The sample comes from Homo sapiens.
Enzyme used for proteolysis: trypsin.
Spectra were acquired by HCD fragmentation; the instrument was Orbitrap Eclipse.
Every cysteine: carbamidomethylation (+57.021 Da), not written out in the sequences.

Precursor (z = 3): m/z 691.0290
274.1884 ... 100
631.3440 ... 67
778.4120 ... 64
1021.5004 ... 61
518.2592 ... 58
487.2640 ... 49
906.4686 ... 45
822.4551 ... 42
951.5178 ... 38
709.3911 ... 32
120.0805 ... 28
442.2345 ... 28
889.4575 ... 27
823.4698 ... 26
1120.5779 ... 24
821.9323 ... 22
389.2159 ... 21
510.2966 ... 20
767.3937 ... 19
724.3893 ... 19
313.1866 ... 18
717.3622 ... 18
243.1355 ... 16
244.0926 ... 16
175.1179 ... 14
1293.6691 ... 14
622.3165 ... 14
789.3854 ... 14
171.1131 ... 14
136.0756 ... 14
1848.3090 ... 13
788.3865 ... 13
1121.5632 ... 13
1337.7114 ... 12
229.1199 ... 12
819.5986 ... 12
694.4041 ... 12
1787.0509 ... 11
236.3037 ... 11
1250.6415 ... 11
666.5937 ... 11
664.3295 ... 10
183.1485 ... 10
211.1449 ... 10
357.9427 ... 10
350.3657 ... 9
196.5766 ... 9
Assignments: y1 +R 175.12 | y2 +V 274.19 | y3 +D 389.22 | y4 +E 518.26 | y5 +L 631.34 | y6 +F 778.41 | y7 +Q 906.47 | y8 +D 1021.50 | y9 +V 1120.58 | b3 +LAQ 313.19 | b4 +E 442.23 | b7 +PLG 709.39 | b9 +LE 951.52 | b12 +VDQ 1293.67 | int. LG 171.11 | int. PL-CO 183.15 | int. PL 211.14 | int. EV 229.12 | int. LE 243.14 | int. DQ 244.09 | int. PLGLE 510.30 | imm F 120.08
Proposed peptides:
* LAQEPLGLEVDQFLEDVR (confident)
Elemental formula: C92H147N23O31
Precursor error: +0.9 ppm
Bond coverage: 12 of 17
Source protein: Ribosome biogenesis protein NOP53 (NOP53, Q9NZM5)
Residues: 51-68
Organism: Homo sapiens
Precursor neutral mass: 2070.065 Da
Residues whose order the peaks leave open: L1-Q3, P5-G7, L8-E9